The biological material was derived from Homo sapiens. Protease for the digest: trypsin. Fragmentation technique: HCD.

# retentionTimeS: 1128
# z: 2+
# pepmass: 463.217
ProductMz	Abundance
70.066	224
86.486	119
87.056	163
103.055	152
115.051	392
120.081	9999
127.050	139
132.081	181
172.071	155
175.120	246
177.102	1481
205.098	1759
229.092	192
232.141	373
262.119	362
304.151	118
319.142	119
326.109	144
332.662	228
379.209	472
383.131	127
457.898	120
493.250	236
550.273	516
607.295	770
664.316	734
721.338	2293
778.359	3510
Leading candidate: FGGGGGNFGR [99%]
Formula: C40H56N14O12
Matched intensity: 95%
Backbone bonds with an ion: 9 of 9
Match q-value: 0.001
Protein: Heterogeneous nuclear ribonucleoprotein A3 (HNRNPA3, P51991)
Protein positions: 230-239
Species: Homo sapiens
Measured neutral mass: 924.419 Da
Order taken from the database: none
Identified fragments: 87.06 (N immonium) | 115.05 (int(GG)) | 120.08 (F immonium) | 172.07 (int(GN)) | 175.12 (y1) | 177.10 (a2) | 205.10 (b2) | 229.09 (int(GGN)) | 232.14 (y2) | 262.12 (b3) | 304.15 (y6^2) | 319.14 (b4) | 332.66 (y7^2) | 379.21 (y3) | 493.25 (y4) | 550.27 (y5) | 607.30 (y6) | 664.32 (y7) | 721.34 (y8) | 778.36 (y9)